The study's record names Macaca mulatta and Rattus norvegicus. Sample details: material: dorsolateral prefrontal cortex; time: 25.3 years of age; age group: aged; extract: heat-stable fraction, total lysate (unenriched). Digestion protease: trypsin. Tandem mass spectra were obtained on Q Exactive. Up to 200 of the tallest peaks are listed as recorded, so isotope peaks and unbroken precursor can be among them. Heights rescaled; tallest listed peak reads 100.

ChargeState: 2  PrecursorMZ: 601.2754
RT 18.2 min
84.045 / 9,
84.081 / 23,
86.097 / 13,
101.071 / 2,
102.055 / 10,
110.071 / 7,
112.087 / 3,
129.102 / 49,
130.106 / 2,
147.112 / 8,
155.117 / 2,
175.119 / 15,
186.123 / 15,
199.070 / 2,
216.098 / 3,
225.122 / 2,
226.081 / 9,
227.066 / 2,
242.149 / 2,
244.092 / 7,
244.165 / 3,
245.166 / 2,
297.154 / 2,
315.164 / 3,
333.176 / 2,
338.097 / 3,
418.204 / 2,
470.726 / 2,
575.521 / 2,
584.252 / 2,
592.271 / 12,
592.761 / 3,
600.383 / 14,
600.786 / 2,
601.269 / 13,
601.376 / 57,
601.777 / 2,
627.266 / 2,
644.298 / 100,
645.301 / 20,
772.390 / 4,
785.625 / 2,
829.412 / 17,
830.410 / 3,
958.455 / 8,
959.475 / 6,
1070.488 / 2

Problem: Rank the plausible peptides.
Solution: ENEGKPENER [very high, 99%]

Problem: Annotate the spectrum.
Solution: 84.045 = E-H2O immonium; 84.081 = K-NH3 immonium; 102.055 = a1; 112.087 = R-NH3 immonium; 175.119 = y1; 186.123 = int. GK; 216.098 = a2; 226.081 = b2-H2O; 227.066 = b2-NH3; 244.092 = b2; 297.154 = int. EGK-H2O; 315.164 = int. EGK; 418.204 = y3; 470.726 = y8-H2O^2+; 592.271 = p-H2O^2+; 592.761 = p-NH3^2+; 601.269 = p^2+; 627.266 = y5-NH3; 644.298 = y5; 645.301 = y5 isotope; 772.390 = y6; 829.412 = y7; 830.410 = y7 isotope; 958.455 = y8